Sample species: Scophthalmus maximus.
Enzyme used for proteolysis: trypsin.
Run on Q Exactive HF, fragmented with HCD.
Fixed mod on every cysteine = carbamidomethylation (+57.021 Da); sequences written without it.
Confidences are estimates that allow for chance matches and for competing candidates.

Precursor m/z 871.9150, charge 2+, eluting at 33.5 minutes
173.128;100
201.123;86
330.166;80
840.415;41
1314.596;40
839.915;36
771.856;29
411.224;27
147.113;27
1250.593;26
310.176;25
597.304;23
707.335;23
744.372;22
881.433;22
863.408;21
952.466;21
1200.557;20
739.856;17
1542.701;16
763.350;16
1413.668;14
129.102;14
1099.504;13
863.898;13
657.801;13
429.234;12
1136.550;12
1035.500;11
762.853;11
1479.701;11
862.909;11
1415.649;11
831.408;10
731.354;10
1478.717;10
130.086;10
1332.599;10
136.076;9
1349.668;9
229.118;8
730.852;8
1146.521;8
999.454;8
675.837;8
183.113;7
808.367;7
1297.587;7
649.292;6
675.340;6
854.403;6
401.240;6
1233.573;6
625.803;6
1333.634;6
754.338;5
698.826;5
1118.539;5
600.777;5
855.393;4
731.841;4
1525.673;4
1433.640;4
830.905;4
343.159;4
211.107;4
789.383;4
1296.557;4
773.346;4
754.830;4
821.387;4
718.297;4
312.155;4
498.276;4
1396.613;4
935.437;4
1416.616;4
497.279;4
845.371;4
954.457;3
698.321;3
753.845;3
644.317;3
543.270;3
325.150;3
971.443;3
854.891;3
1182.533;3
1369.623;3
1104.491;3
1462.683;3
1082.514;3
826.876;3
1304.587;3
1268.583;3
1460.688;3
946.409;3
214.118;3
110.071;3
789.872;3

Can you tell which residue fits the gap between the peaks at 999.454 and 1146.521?
Here the gap is 147.067, a match for phenylalanine (F) with its residue mass of 147.068.

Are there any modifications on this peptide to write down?
Yes, namely oxidation on M7.

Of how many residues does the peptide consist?
Its length is 14 residues.

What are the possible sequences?
TVEVNTM[Oxidation]AHFWTYK (near certain, 99%)

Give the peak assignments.
173.128 -> a2, 201.123 -> b2, 330.166 -> b3, 840.415 -> prec-CH4SO(2+) 13C, 1314.596 -> y10, 839.915 -> prec-CH4SO(2+), 771.856 -> y12(2+), 411.224 -> y3, 147.113 -> y1, 1250.593 -> y10-CH4SO, 310.176 -> y2, 597.304 -> y4, 707.335 -> y11(2+), 744.372 -> y5, 881.433 -> y6, 863.408 -> prec-NH3(2+), 952.466 -> y7, 1200.557 -> y9, 739.856 -> y12-CH4SO(2+), 1542.701 -> y12, 763.350 -> y12-NH3(2+), 1413.668 -> y11, 129.102 -> y1-H2O, 1099.504 -> y8, 657.801 -> y10(2+), 429.234 -> b4, 1136.550 -> y9-CH4SO, 1035.500 -> y8-CH4SO, 762.853 -> y12-H2O(2+), 862.909 -> prec-H2O(2+), 1415.649 -> b12-H2O, 130.086 -> y1-NH3, 1332.599 -> b11, 136.076 -> imm. Y, 1349.668 -> y11-CH4SO, 229.118 -> internal VE, 1146.521 -> b10, 999.454 -> b9, 675.837 -> y11-CH4SO(2+) 13C, 183.113 -> b2-H2O, 649.292 -> y10-NH3(2+), 675.340 -> y11-CH4SO(2+), 401.240 -> a4, 625.803 -> y10-CH4SO(2+), 698.826 -> y11-NH3(2+), 600.777 -> y9(2+), 1525.673 -> y12-NH3, 1433.640 -> b12, 343.159 -> internal EVN, 211.107 -> internal VE-H2O, 773.346 -> b7-H2O, 821.387 -> y13(2+), 312.155 -> b3-H2O, 935.437 -> y7-NH3, 1416.616 -> b12-NH3, 845.371 -> b8-NH3, 698.321 -> y11-H2O(2+), 644.317 -> b6, 543.270 -> b5, 325.150 -> internal EVN-H2O, 1182.533 -> y9-H2O, 214.118 -> internal VN, 110.071 -> imm. H

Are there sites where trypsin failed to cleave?
None.

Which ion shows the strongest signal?
The identity of the m/z 173.128 peak is a2: the first 2 residues (TV), charge 1+, minus CO.